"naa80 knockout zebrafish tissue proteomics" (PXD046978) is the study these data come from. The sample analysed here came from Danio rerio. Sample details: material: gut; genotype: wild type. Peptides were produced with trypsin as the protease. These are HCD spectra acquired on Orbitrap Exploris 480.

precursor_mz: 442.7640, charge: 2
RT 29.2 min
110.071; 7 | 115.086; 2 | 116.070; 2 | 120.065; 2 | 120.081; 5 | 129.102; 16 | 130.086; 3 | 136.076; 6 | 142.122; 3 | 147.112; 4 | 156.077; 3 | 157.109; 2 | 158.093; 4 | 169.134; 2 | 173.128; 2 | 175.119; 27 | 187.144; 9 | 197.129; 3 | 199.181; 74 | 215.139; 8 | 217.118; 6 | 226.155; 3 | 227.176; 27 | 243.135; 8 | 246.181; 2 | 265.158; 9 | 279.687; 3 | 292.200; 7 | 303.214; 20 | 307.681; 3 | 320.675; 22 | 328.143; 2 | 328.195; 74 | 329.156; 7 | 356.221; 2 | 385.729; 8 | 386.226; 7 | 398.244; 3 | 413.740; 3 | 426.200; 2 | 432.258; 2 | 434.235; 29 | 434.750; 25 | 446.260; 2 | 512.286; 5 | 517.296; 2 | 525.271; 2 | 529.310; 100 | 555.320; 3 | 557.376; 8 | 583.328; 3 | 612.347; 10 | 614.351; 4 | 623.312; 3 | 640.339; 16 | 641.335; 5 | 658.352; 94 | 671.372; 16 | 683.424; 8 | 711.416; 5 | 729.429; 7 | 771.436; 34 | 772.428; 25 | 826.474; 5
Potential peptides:
- IIEPEKR (0.99)
Chemical formula: C39H69N11O12 | Matched intensity: 56% | Bonds covered: 6 of 6 | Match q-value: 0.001 | Protein match: Fructose-1,6-bisphosphatase 1 (fbp1b, Q7T337) | Position in protein: 105-111 | Organism: Danio rerio | Peptide ends: one end was not made by the enzyme
Fragment annotation: y1 +R at 175.119 | y2 +K at 303.214 | y3 +E at 432.258 | y4 +P at 529.310 | y4++ at 265.158 | y5 +E at 658.352 | y6 +I at 771.436 | y6++ at 386.226 | b2 +II at 227.176 | b3 +E at 356.221 | y1-H2O at 157.109 | y1-NH3 at 158.093 | y4-NH3 at 512.286 | y5-H2O at 640.339 | y5-H2O++ at 320.675 | a2 at 199.181 | int. IE-CO at 215.139 | int. IE at 243.135